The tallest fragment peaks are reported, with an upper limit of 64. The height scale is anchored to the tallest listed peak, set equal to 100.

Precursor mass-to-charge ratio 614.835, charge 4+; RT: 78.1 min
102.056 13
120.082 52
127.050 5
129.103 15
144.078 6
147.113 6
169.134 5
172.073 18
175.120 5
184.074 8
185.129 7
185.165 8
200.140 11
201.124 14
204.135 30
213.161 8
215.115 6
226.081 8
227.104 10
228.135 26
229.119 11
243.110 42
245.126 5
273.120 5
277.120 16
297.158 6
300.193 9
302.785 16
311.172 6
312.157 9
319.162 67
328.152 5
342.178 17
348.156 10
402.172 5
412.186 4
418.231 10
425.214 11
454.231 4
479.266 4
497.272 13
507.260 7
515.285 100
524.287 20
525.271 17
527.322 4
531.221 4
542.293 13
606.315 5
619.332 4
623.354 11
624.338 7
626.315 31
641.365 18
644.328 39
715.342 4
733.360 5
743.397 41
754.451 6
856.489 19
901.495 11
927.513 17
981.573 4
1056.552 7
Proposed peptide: NGAVSLVINLGSGAFEALVEPVN[Deamidated]GK
Match probability: 0.99
Not ruled out: -
Bonds covered: 17 of 24
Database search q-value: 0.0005
Measured neutral mass: 2455.311 Da
Peak labels:
102.056 13 immonium E
120.082 52 immonium F
127.050 5 ?
129.103 15 y1-H2O
144.078 6 a2
147.113 6 y1
169.134 5 ?
172.073 18 b2
175.120 5 ?
184.074 8 ?
185.129 7 int AL
185.165 8 int LV-CO
200.140 11 int IN-CO
201.124 14 int SL
204.135 30 y2
213.161 8 int LV
215.115 6 a3
226.081 8 b3-NH3
227.104 10 int EP
228.135 26 int IN
229.119 11 int VE
243.110 42 b3
245.126 5 ?
273.120 5 int GSGA
277.120 16 int FE
297.158 6 ?
300.193 9 int VSL
302.785 16 ?
311.172 6 ?
312.157 9 int PVN[Deamidated]
319.162 67 y3
328.152 5 ?
342.178 17 b4
348.156 10 int AFE
402.172 5 ?
412.186 4 b5-NH3
418.231 10 y4
425.214 11 ?
454.231 4 ?
479.266 4 ?
497.272 13 ?
507.260 7 ?
515.285 100 y5
524.287 20 b6-H2O
525.271 17 b6-NH3
527.322 4 ?
531.221 4 ?
542.293 13 b6
606.315 5 ?
619.332 4 ?
623.354 11 b7-H2O
624.338 7 b7-NH3
626.315 31 y6-H2O
641.365 18 b7
644.328 39 y6
715.342 4 ?
733.360 5 ?
743.397 41 y7
754.451 6 b8
856.489 19 y8
901.495 11 ?
927.513 17 y9
981.573 4 b10
1056.552 7 y10

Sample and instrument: Organisms in this study: Mus musculus and Rattus norvegicus. Enzymatic digestion was performed using trypsin. Peptide fragmentation: HCD.